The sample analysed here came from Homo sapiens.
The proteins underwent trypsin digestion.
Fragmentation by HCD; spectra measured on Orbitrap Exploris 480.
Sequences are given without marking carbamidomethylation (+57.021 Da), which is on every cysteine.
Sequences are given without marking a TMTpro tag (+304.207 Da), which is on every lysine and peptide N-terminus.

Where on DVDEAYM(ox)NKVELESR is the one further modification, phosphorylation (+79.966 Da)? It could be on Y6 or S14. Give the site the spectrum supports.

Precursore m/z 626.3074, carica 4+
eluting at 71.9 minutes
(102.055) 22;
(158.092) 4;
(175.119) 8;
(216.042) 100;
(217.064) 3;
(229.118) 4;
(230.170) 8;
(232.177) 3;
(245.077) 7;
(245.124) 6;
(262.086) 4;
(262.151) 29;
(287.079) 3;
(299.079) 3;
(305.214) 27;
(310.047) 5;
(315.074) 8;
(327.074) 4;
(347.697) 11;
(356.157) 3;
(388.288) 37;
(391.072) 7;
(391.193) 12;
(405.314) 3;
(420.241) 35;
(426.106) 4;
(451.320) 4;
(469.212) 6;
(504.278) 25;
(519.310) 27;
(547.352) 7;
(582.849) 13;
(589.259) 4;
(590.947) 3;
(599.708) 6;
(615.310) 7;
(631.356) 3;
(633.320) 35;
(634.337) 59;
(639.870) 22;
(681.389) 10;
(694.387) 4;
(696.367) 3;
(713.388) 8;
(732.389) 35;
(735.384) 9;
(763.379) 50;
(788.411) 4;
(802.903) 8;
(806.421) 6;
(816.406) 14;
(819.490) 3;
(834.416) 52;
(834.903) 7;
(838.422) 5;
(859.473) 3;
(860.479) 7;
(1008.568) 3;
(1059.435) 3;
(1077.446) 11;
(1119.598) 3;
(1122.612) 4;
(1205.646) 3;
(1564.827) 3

A fit to y_2 at 262.151, y_5 at 633.320 and y_6 at 732.389 is obtained with Y6 and not with S14. The modification is assigned to Y6: DVDEAY(ph)M(ox)NKVELESR.

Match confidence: high
Ions assigned: 216.042 (imm(Y(ph))), 634.337 (b_3), 834.416 (b_5), 763.379 (b_4), 420.241 (b_1), 732.389 (y_6), 633.320 (y_5), 262.151 (y_2), 519.310 (b_2), 305.214 (whole tag), 504.278 (y_4), 639.870 (y_8++), 102.055 (imm(E)), 816.406 (b_5-H2O), 582.849 (y_7++), 391.193 (y_3), 1077.446 (b_6), 681.389 (y_9-CH4SO++), 735.384 (a_4), 175.119 (y_1), 802.903 (y_10-CH4SO++), 713.388 (y_9++), 315.074 (int AY(ph)), 615.310 (y_5-H2O), 547.352 (int NK), 834.903 (y_10++), 245.077 (int DE), 391.072 (int Y(ph)M(ox)), 806.421 (a_5), 245.124 (y_2-NH3), 158.092 (y_1-NH3), 262.086 (int M(ox)N), 694.387 (int M(ox)NK), 229.118 (int VE), 1059.435 (b_6-H2O), 631.356 (y_8-NH3++), 287.079 (int AY(ph)-CO)